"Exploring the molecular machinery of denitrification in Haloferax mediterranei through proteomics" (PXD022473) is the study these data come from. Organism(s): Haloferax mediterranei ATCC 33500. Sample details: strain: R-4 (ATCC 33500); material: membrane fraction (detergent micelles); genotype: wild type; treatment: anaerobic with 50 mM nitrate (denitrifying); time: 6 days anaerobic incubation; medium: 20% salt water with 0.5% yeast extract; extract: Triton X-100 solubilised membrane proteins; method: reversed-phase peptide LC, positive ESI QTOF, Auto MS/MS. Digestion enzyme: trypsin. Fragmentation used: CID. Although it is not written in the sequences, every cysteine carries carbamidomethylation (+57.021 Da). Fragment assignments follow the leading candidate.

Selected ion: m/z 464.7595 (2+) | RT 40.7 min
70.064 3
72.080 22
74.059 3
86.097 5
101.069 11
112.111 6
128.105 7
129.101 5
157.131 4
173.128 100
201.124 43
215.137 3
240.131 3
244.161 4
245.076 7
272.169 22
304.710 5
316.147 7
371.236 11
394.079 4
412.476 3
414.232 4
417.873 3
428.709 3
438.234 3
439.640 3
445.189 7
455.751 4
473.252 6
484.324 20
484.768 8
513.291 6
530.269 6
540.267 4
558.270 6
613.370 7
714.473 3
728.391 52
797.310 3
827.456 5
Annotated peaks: immonium P (70.06), immonium V (72.08), a1 (74.06), immonium L/I (86.10), a2 (173.13), b2 (201.12), int. DE (245.08), y2 (272.17), b3 (316.15), y3 (371.24), y7²⁺ (414.23), b4 (445.19), p-H2O²⁺ (455.75), y4 (484.32), b5-H2O (540.27), b5 (558.27), y5 (613.37), y6 (728.39), y7 (827.46)
Best match: TVDELVPR
How sure: 99%
PTMs: none
Share of listed intensity explained: 78%
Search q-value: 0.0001
Protein match: HIT family hydrolase (hit, I3R165)
Location: 64-71
Precursor neutral mass: 927.504 Da